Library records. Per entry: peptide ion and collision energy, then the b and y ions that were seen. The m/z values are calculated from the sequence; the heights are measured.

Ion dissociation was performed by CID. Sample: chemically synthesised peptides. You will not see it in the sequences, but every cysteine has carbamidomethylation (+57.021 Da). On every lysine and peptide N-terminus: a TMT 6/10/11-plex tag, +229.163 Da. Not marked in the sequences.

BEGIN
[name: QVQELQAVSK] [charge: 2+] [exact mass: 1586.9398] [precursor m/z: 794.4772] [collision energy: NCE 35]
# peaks
[358.229, 74] (b1)
[376.276, 32] (y1)
[457.297, 45] (b2)
[463.308, 98] (y2)
[502.303, 1] (y7++)
[562.376, 54] (y3)
[585.356, 46] (b3)
[633.413, 83] (y4)
[714.398, 100] (b4)
[761.472, 59] (y5)
[827.482, 72] (b5)
[874.556, 86] (y6)
[955.541, 88] (b6)
[1003.599, 39] (y7)
[1026.578, 61] (b7)
[1125.646, 79] (b8)
[1131.657, 71] (y8)
[1212.679, 25] (b9)
[1230.725, 78] (y9)
END

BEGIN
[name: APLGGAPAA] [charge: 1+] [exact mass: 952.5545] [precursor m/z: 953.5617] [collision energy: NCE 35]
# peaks
[301.207, 8] (b1)
[398.260, 2] (b2)
[511.344, 9] (b3)
[568.366, 10] (b4)
[625.387, 34] (b5)
[653.362, 36] (y8)
[696.424, 100] (b6)
[793.477, 3] (b7)
[864.514, 19] (b8)
END

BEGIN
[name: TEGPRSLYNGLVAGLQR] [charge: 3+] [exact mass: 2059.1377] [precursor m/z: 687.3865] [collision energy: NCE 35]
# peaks
[303.178, 4] (y2)
[322.198, 1] (y6++)
[331.218, 5] (b1)
[385.722, 11] (b5++)
[407.251, 3] (y8++)
[416.262, 3] (y3)
[429.238, 6] (b6++)
[460.260, 33] (b2)
[464.272, 2] (y9++)
[473.283, 14] (y4)
[485.780, 3] (b7++)
[517.282, 10] (b3)
[544.320, 22] (y5)
[545.804, 6] (y10++)
[567.311, 12] (b8++)
[602.346, 3] (y11++)
[614.335, 5] (b4)
[624.333, 11] (b9++)
[643.389, 27] (y6)
[645.862, 3] (y12++)
[652.843, 34] (b10++)
[709.385, 24] (b11++)
[723.912, 2] (y13++)
[756.473, 8] (y7)
[758.920, 42] (b12++)
[770.436, 2] (b5)
[772.439, 10] (y14++)
[794.438, 27] (b13++)
[800.950, 100] (y15++)
[813.494, 13] (y8)
[822.949, 31] (b14++)
[865.471, 18] (y16++)
[879.491, 13] (b15++)
[927.537, 12] (y9)
[943.520, 37] (b16++)
[970.552, 2] (b7)
[1090.600, 4] (y10)
[1203.684, 3] (y11)
[1290.716, 4] (y12)
[1417.764, 2] (b11)
END

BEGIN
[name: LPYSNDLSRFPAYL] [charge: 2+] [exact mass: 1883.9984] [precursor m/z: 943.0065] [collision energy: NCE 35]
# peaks
[295.165, 2] (y2)
[343.254, 41] (b1)
[440.307, 2] (b2)
[463.255, 5] (y4)
[603.370, 5] (b3)
[610.324, 4] (y5)
[638.348, 23] (b9++)
[641.825, 2] (y11++)
[690.402, 5] (b4)
[711.883, 13] (b10++)
[723.357, 2] (y12++)
[760.409, 6] (b11++)
[766.425, 8] (y6)
[771.883, 5] (y13++)
[795.927, 28] (b12++)
[804.445, 8] (b5)
[853.457, 10] (y7)
[877.459, 42] (b13++)
[919.472, 57] (b6)
[966.541, 59] (y8)
[1032.556, 7] (b7)
[1081.568, 8] (y9)
[1119.588, 5] (b8)
[1195.611, 11] (y10)
[1275.689, 5] (b9)
[1282.643, 10] (y11)
[1422.758, 3] (b10)
[1445.706, 3] (y12)
[1542.759, 100] (y13)
END

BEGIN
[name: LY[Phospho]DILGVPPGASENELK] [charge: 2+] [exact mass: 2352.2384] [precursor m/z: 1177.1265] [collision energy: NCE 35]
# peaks
[376.276, 1] (y1)
[489.360, 1] (y2)
[701.311, 9] (b3)
[732.445, 2] (y4)
[814.395, 7] (b4)
[861.488, 1] (y5)
[927.479, 10] (b5)
[948.520, 2] (y6)
[984.500, 14] (b6)
[1019.557, 2] (y7)
[1076.578, 8] (y8)
[1083.569, 83] (b7)
[1270.684, 100] (y10)
[1369.752, 2] (y11)
[1426.774, 7] (y12)
[1539.858, 2] (y13)
[1652.942, 3] (y14)
END

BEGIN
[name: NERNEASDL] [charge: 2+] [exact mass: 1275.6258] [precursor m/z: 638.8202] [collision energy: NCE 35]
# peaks
[247.129, 2] (y2)
[344.213, 1] (b1)
[372.204, 2] (b4++)
[436.725, 8] (b5++)
[472.243, 4] (b6++)
[473.256, 4] (b2)
[515.759, 6] (b7++)
[573.273, 100] (b8++)
[629.357, 5] (b3)
[743.400, 1] (b4)
[804.385, 4] (y7)
[872.442, 1] (b5)
END

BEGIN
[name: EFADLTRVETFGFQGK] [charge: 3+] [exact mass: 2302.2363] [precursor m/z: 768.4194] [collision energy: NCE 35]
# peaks
[359.213, 6] (b1)
[376.276, 4] (y1)
[433.297, 11] (y2)
[506.281, 4] (b2)
[531.793, 7] (b7++)
[561.356, 7] (y3)
[577.318, 5] (b3)
[581.327, 2] (b8++)
[645.848, 17] (b9++)
[692.345, 50] (b4)
[696.372, 3] (b10++)
[699.391, 2] (y10++)
[708.424, 5] (y4)
[749.914, 3] (y11++)
[798.417, 12] (b12++)
[805.429, 5] (b5)
[806.456, 100] (y12++)
[863.970, 3] (y13++)
[871.951, 3] (b13++)
[899.488, 5] (y14++)
[906.477, 3] (b6)
[912.514, 6] (y6)
[935.980, 4] (b14++)
[964.491, 2] (b15++)
[973.023, 10] (y15++)
[1013.562, 11] (y7)
[1142.604, 2] (y8)
[1241.673, 4] (y9)
[1290.689, 1] (b9)
END

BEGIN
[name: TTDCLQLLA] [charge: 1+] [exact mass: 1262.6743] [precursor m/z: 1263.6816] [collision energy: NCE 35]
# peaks
[432.266, 1] (b2)
[547.292, 23] (b3)
[707.323, 11] (b4)
[820.407, 17] (b5)
[948.466, 68] (b6)
[1061.550, 92] (b7)
[1174.634, 100] (b8)
END

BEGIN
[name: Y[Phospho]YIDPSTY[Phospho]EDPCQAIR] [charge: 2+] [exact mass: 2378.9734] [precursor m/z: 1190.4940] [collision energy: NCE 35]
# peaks
[473.200, 4] (b1)
[487.299, 1] (y4)
[636.263, 3] (b2)
[744.382, 52] (y6)
[749.347, 6] (b3)
[859.409, 3] (y7)
[864.374, 100] (b4)
[961.427, 1] (b5)
[988.452, 1] (y8)
[1048.459, 1] (b6)
[1149.507, 2] (b7)
[1231.481, 2] (y9)
[1332.529, 2] (y10)
[1419.561, 5] (y11)
[1516.614, 60] (y12)
[1521.579, 2] (b9)
[1631.641, 3] (y13)
[1636.606, 23] (b10)
[1907.788, 1] (y15)
END